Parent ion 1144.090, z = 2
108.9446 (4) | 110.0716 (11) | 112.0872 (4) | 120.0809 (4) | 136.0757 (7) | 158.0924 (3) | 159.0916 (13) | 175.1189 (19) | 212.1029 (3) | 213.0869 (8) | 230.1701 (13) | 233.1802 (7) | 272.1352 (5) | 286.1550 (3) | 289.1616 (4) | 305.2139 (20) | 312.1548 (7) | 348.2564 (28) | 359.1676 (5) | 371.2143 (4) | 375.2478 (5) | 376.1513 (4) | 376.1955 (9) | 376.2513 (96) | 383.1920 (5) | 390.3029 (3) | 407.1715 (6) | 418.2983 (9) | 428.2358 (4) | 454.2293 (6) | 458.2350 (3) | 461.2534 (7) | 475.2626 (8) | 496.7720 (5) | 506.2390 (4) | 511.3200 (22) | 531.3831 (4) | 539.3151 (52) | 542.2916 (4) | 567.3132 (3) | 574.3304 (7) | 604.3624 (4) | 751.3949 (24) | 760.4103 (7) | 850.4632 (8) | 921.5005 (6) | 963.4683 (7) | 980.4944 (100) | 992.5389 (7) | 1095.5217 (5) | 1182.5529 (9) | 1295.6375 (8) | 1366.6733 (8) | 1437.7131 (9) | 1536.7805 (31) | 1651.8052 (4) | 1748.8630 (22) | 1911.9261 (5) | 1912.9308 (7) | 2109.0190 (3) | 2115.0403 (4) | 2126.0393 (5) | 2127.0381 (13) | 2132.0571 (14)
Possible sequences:
1. [+304.2071]-AYPDVAALSDGYWVVSNR | very strong
PTMs: a TMTpro tag on the N-terminus | Intensity explained: 83% | Backbone bonds with an ion: 16 of 17 | Organism: Homo sapiens | Precursor neutral mass: 2286.165 Da
Labelled peaks: y1 (175.1189); y2 (289.1616); y3 (376.1955); y4 (475.2626); y5 (574.3304); y6 (760.4103); y8 (980.4944); y9 (1095.5217); y10 (1182.5529); y11 (1295.6375); y12 (1366.6733); y13 (1437.7131); y14 (1536.7805); y15 (1651.8052); y16 (1748.8630); y17 (1911.9261); b1 (376.2513); b2 (539.3151); b4 (751.3949); b5 (850.4632); b6 (921.5005); b7 (992.5389); y1-NH3 (158.0924); y2-NH3 (272.1352); y3-NH3 (359.1676); y4-NH3 (458.2350); y8-NH3 (963.4683); a1 (348.2564); a2 (511.3200); int PD (213.0869); int WV (286.1550); int PDV (312.1548); int YPD (376.1513); int PDVA (383.1920); int GYW (407.1715); int PDVAA (454.2293); int GYWV (506.2390); int PDVAAL (567.3132); R-NH3 immonium (112.0872); Y immonium (136.0757); W immonium (159.0916); whole tag (305.2139); y17 13C (1912.9308)

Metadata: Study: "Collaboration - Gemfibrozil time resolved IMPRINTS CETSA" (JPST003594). Sample origin: Homo sapiens. Recorded for this sample: strain: PC3; fraction: 12. Digestion of the proteins employed trypsin. Instrument: Q Exactive; fragmentation: HCD.